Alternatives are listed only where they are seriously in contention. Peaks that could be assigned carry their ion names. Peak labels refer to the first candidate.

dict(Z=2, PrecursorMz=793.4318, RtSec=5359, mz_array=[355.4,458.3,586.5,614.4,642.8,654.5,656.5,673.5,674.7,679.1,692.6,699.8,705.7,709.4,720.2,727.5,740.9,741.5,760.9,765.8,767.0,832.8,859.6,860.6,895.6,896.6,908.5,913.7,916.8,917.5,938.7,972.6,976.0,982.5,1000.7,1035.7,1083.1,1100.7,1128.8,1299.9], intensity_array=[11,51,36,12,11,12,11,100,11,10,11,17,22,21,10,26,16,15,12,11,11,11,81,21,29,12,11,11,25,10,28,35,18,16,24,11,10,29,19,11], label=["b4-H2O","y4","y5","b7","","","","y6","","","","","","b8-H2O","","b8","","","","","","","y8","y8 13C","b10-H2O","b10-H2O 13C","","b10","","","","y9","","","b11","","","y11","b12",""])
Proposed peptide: DGTVLGAISVSQPVSR
Confidence: fairly confident
Modified residues: none
Elemental formula: C67H116N20O24
Calculated mass: 1584.8471 Da
Precursor error: +1.2 ppm
Bond coverage: 6 of 15
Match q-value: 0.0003
Protein match: Helix-turn-helix domain-containing protein (FQA18_09180, A0A558GAX7)
Residues: 211-226
Protein's organism: Haloferax volcanii
Observed mass: 1584.849 Da
Order taken from the database: D1-L5, G6-A7, S9-V10, P13-R16

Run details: The sample material stems from Haloferax volcanii. The study maps the protein-protein interaction network of archaeal translation initiation factors and RNA polymerase subunits in Haloferax volcanii. N-terminally His6-tagged baits were overproduced in deletion or wild-type strains, affinity isolated under high salt, and co-isolated proteins identified by LC-MS/MS, with DHFR-overproducing and empty-vector strains as negative controls, in three biological replicates. Experimental condition: material: cytoplasmic extract, nickel affinity eluate; extract: His6-tag co-affinity isolation, tryptic digest. Enzyme: trypsin. The measurements used LTQ Orbitrap Velos as the mass spectrometer and CID for fragmentation. Low-resolution MS/MS; allow 0.5 m/z on fragment masses.